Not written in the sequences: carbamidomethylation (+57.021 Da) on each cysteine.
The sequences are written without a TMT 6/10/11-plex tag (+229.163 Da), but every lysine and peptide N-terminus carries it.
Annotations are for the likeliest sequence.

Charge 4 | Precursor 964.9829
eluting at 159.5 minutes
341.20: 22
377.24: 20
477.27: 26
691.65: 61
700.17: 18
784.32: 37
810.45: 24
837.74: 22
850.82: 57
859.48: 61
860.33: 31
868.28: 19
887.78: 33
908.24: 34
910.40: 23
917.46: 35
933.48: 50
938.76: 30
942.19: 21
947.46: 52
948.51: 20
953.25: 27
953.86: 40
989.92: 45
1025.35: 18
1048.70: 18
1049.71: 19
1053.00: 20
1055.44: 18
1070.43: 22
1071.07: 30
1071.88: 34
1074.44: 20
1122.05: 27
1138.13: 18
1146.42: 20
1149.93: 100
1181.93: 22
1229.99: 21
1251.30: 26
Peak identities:
377.24  b1
477.27  y2
784.32  y5
859.48  b14²⁺
953.25  b7
1071.07  y18²⁺
1146.42  b19²⁺
1149.93  y20²⁺
1229.99  y21²⁺
Best candidate: M[Oxidation]VGEGSFMTTLCGTPEYIAPEIITSAASGYTK
Confidence: uncertain, 45%
Other candidates: MVGEGSFM[Oxidation]TTLCGTPEYIAPEIITSAASGYTK, outside chance, 10%
Positional isomers that this scan does not fully resolve.
Measured neutral mass: 3855.902 Da

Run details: In terms of species, the sample is from Paratrimastix pyriformis. The sample: material: cells; tmt channels: differential centrifugation subcellular fractions (LOPIT). Proteins were proteolysed with trypsin. Data were collected with CID fragmentation on Orbitrap Fusion. The fragment scans are low resolution (about ±0.5 m/z).